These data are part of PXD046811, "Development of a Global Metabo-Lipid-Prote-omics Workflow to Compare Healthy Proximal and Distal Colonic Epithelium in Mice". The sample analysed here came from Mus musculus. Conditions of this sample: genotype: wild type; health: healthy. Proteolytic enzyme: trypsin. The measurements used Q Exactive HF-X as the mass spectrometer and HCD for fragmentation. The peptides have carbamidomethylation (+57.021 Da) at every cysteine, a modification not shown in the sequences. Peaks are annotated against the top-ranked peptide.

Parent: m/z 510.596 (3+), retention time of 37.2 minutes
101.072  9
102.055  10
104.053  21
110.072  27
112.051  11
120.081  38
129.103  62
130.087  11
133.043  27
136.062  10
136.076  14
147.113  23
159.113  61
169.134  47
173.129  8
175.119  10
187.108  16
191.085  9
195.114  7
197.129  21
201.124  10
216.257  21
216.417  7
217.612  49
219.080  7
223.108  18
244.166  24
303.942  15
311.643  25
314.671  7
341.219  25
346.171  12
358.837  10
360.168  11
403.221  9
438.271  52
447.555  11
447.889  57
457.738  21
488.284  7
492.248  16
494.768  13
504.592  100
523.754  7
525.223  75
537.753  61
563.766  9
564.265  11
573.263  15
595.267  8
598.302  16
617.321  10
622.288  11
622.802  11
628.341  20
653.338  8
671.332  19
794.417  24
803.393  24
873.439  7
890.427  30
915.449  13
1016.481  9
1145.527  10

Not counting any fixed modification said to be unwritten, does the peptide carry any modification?
No, there is none to report.

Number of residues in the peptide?
The peptide has 13 residues.

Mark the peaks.
prec-H2O+++ at 504.59, b4-NH3 at 525.22, y1-H2O at 129.10, b9-H2O++ at 537.75, y4 at 438.27, Imm-C(cam) at 133.04, y3 at 341.22, b5-NH3++ at 311.64, y7 at 794.42, y2 at 244.17, y1 at 147.11, b8-H2O++ at 457.74, y5 at 598.30, y9++ at 494.77, b8-NH3 at 915.45, b6-NH3++ at 360.17, y1-NH3 at 130.09, a1 at 101.07

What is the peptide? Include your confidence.
QPCRPPPVCPPPK
Probability: 0.99

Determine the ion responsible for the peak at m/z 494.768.
Assignment for m/z 494.768: y9++, i.e. the last 9 residues (PPPVCPPPK), charge 2+.

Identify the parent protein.
Small proline-rich protein 2A1 (Sprr2a1, Q9CQK8), residues 10 to 22.

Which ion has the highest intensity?
At m/z 504.592: prec-H2O+++, corresponding to the whole peptide after loss of water.

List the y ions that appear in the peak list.
y1, y2, y3, y4, y5, y7 and y9.